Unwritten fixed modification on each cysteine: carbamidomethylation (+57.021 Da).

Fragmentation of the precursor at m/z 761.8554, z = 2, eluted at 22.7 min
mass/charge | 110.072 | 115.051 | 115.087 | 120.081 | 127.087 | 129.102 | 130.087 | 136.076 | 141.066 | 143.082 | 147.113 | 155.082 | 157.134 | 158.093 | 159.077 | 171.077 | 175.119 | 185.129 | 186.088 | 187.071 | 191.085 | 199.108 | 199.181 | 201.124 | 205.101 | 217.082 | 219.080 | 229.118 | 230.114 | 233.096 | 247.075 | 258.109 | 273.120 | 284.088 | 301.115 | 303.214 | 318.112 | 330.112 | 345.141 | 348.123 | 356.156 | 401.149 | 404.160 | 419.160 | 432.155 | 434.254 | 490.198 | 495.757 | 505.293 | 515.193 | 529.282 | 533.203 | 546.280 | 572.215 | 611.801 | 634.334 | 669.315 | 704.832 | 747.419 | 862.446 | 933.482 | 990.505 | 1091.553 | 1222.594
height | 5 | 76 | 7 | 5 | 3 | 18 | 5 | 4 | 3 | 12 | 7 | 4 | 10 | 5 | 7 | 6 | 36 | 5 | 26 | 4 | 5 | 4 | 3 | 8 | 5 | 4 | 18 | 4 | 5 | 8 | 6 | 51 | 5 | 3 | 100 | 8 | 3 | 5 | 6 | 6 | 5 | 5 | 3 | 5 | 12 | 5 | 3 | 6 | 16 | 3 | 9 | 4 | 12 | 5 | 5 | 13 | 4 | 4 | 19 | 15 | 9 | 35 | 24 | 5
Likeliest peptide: [Carbamyl]-AADMTGADIEAMKR
Confidence: fairly high
Chemical formula: C60H103N19O23S2
Precursor mass error: +3.1 ppm
Protein's organism: Vibrio anguillarum
Observed mass: 1521.696 Da
Order not fixed by the main ion series: none
Peak assignments: b3 301.115, b1 115.051, y1 175.119, y9 990.505, b2 186.088, y10 1091.553, y6 747.419, internal DM-CO 219.080, y4 505.293, y7 862.446, y5 634.334, y10 2+ 546.280, b4 432.155, y8 933.482, internal DI-CO 201.124, internal MT 233.096, y2 303.214, internal TG 159.077, internal TGAD 345.141, y9 2+ 495.757, internal DMT 348.123, internal DM 247.075, internal TGA 230.114, y11 2+ 611.801, a3 273.120, internal MT-CO 205.101, b6-H2O 572.215, internal DMT-H2O 330.112, internal ADMT 419.160, y3 434.254, a2 158.093, y11 1222.594, internal AD 187.071, internal DI 229.118, y12 2+ 669.315, b5 533.203, y13 2+ 704.832, internal TG-H2O 141.066, a4 404.160, internal ADM 318.112, b5-H2O 515.193

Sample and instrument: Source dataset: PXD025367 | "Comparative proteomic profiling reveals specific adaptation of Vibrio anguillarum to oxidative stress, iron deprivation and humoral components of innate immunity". The biological source of the sample is Vibrio anguillarum. The protease here was trypsin. Recorded with HCD fragmentation (instrument: Q Exactive).